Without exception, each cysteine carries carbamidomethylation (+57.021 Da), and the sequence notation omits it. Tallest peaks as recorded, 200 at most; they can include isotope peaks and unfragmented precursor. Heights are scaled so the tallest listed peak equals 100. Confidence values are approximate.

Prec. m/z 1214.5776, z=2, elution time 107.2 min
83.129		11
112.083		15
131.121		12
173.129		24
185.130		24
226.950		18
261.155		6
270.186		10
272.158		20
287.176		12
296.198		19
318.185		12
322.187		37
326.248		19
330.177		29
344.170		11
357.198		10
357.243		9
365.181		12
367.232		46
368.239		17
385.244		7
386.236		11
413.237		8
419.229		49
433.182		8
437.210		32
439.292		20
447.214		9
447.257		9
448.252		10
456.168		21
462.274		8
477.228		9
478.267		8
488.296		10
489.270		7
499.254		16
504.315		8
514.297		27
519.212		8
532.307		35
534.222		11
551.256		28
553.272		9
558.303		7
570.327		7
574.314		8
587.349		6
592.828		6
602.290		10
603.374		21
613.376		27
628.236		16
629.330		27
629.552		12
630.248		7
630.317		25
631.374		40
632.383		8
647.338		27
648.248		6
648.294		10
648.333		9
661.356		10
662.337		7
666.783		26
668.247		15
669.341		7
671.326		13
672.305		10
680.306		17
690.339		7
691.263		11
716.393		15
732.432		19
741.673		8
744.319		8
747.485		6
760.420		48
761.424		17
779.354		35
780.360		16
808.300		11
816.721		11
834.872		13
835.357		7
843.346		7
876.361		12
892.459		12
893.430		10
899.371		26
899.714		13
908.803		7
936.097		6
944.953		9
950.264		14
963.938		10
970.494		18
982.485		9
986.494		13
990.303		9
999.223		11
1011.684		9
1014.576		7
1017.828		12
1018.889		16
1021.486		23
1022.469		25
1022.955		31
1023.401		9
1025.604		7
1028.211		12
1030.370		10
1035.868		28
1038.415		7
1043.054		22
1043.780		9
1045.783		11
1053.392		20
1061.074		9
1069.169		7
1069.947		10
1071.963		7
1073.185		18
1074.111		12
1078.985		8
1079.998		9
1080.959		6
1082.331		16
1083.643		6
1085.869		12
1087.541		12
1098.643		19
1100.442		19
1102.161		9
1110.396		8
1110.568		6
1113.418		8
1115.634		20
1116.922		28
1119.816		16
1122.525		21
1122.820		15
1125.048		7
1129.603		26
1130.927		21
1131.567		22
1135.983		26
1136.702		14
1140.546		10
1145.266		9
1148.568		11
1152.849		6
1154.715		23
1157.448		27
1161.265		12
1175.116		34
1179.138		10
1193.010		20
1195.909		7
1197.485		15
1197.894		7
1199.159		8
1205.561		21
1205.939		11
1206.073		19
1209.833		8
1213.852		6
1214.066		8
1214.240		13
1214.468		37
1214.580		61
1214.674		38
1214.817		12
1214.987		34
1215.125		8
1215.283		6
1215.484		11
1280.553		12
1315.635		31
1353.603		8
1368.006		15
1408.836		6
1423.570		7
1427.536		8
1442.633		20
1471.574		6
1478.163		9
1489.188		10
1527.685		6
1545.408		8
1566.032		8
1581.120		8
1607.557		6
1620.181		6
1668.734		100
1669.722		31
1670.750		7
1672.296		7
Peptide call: ALSLFVEPEYEEEIVENDFR
Assignment confidence: 99%
Modifications: none | Elemental formula: C110H162N24O38 | Monoisotopic mass: 2427.1482 Da | Precursor error: -3.1 ppm | Source protein: Phenylacetate-CoA oxygenase subunit PaaI (paaC, I3RB87) | Species: Haloferax mediterranei | Residues the ladder does not order: A1-L2, P8-E9, Y10-E12, F19-R20
Fragment assignments: 1668.734 y13, 1214.580 prec++, 760.420 b7, 367.232 b4-H2O, 631.374 b6, 322.187 y2, 532.307 b5, 779.354 y6, 437.210 y3, 551.256 y4, 613.376 b6-H2O, 514.297 b5-H2O, 1022.469 y16++, 185.130 b2, 1021.486 y8, 1131.567 b10-H2O, 1122.525 y18++, 1205.561 prec-H2O++, 1442.633 y11, 272.158 b3, 732.432 a7, 680.306 y5, 761.424 b7 M+1, 368.239 b4-H2O M+1, 780.360 y6 M+1, 834.872 y13++, 892.459 y7, 534.222 y4-NH3, 447.257 int. SLFV, 1078.985 y17++, 632.383 b6 M+1, 504.315 a5, 385.244 b4, 489.270 int. LFVE, 648.248 int. PEYEE

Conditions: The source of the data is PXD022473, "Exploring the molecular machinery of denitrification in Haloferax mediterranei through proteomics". This one is from Haloferax mediterranei ATCC 33500. Recorded for this sample: strain: R-4 (ATCC 33500); material: membrane fraction (detergent micelles); genotype: wild type; treatment: anaerobic with 50 mM nitrate (denitrifying); time: 6 days anaerobic incubation; medium: 20% salt water with 0.5% yeast extract; extract: Triton X-100 solubilised membrane proteins; method: reversed-phase peptide LC, positive ESI QTOF, Auto MS/MS. Proteolysis was carried out with trypsin. How were the ions fragmented? By CID.